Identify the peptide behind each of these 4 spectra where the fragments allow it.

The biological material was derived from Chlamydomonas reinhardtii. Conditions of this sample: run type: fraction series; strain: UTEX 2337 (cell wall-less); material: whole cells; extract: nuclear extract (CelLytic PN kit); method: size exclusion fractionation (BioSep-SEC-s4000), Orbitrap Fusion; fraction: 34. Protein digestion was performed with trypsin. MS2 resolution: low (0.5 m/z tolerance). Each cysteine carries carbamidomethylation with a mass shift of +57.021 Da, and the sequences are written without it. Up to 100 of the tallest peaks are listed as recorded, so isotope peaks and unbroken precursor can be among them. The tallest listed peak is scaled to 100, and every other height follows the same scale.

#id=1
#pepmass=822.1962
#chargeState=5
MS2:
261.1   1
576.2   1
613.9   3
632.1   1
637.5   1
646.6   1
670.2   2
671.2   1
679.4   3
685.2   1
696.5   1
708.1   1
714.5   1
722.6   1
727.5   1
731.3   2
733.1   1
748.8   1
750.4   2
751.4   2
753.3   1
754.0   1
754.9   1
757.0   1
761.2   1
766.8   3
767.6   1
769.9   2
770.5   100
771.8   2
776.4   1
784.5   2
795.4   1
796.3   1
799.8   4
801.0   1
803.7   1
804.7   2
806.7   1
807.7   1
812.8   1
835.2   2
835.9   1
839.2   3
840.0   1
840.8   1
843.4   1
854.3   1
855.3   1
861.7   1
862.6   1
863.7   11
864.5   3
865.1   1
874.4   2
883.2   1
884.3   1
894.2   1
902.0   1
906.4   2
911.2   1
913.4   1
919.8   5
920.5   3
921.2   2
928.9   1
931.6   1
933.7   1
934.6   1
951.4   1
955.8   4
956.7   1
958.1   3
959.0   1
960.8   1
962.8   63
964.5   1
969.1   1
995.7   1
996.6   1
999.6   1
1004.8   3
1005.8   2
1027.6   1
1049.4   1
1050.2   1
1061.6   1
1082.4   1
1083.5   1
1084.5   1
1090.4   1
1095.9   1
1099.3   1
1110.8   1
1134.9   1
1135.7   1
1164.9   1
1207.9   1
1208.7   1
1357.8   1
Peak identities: 835.2 y13++, 863.7 y14++ +G, 919.8 y15++ +L, 955.8 y16++ +A
Sequence: IFPQQYAFNLFSHNSGMDVALGYNEEEMKLVKETR picked at isotope +1
Chance of being right: 0.50

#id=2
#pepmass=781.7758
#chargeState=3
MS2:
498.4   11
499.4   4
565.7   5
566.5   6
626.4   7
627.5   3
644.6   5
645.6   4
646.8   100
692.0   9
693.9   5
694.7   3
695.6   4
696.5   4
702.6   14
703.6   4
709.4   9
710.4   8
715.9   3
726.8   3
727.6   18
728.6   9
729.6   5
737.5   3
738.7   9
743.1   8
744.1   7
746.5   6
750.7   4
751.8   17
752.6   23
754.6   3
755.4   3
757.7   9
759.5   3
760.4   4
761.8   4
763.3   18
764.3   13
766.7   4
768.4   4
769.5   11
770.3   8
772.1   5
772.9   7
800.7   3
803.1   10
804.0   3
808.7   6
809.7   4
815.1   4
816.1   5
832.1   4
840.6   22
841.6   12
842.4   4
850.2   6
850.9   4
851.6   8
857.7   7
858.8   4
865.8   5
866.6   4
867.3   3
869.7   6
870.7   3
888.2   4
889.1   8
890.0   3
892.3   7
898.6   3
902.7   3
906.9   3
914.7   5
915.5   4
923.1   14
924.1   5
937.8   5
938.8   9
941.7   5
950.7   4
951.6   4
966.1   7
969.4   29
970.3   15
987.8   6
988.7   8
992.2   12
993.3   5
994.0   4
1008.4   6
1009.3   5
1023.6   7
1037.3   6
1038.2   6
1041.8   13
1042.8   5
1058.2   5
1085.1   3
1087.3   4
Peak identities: 498.4 y4, 626.4 y5 +Q, 727.6 y6 +T, 840.6 y7 +I, 702.6 b14++, 751.8 b15++ +V, 709.4 y6-H2O, 646.8 y12-NH3++, 627.5 y5 iso1, 728.6 y6 iso1, 841.6 y7 iso1
Sequence: VDINGLTSHPAIANVITQPLLR picked at isotope +1
Chance of being right: 0.98
Calculated mass: 2341.3118 Da
Bonds covered: 5 of 21
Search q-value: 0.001

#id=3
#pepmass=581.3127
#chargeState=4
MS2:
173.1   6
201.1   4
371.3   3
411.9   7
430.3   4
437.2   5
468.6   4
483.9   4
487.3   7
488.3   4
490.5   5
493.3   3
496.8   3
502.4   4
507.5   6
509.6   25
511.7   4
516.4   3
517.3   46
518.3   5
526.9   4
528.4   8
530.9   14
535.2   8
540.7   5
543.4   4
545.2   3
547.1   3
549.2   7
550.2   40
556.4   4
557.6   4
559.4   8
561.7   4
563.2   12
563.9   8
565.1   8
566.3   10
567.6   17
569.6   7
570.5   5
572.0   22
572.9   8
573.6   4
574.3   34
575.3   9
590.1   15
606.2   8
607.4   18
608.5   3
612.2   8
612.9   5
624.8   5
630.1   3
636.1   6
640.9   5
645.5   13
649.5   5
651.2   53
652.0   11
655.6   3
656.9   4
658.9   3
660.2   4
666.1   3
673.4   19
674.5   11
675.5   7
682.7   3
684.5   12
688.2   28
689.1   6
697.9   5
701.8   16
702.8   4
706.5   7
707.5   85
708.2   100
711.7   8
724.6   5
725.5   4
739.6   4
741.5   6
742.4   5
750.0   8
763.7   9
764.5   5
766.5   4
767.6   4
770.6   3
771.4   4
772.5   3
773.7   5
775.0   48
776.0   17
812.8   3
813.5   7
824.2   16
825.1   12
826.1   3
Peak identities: 430.3 y4, 487.3 y5 +G, 574.3 y6 +S, 673.4 y7 +V, 607.4 y17+++, 645.5 y18+++ +D, 707.5 y20+++ +GE, 201.1 b2 +SL, 771.4 b7, 775.0 b14++, 550.2 b15+++ +V, 612.2 b17+++ +VS, 517.3 b14+++ or y15+++, 575.3 y6 iso1
Sequence: SLGEDIRKLENGVHVVSGTPGR picked at isotope +2
Chance of being right: 0.98
Calculated mass: 2319.2295 Da
Bonds covered: 9 of 21
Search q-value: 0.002

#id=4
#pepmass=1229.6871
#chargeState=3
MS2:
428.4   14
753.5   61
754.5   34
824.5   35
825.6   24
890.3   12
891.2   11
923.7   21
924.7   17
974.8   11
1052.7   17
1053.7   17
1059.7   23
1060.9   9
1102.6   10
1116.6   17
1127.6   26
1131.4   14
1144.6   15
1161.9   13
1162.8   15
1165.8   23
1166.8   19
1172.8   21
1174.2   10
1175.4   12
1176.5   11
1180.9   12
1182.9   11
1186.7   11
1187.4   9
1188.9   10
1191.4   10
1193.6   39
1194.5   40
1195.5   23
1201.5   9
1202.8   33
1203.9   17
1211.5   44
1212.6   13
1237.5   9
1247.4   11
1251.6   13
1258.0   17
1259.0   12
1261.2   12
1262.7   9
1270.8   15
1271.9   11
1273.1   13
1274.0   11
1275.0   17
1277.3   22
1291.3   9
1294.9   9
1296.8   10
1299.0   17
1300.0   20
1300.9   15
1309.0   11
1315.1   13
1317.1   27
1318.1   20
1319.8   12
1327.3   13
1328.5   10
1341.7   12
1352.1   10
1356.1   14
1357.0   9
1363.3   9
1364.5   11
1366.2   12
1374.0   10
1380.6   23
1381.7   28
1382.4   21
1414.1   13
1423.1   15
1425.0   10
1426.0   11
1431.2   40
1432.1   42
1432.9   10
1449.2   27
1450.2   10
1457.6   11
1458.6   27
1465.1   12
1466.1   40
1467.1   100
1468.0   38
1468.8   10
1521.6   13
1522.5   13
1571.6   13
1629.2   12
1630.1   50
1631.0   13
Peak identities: 428.4 y4, 753.5 y7 +PEV, 824.5 y8 +A, 923.7 y9 +V, 1052.7 y10 +E, 1165.8 y11 +L, 1425.0 y14 +STA, 1193.6 y24++, 1315.1 y26++ +LE, 1380.6 y27++ +M, 1131.4 b23++, 1431.2 b29++, 1467.1 b30++ +A, 1319.8 y13-H2O, 754.5 y7 iso1, 1166.8 y11 iso1
Sequence: STGNLAVLGIMLEPGGLIKN(deam)PALSTALEVAPEVPLAK picked at isotope +2
Chance of being right: 0.85
Calculated mass: 3684.0423 Da
Bonds covered: 10 of 36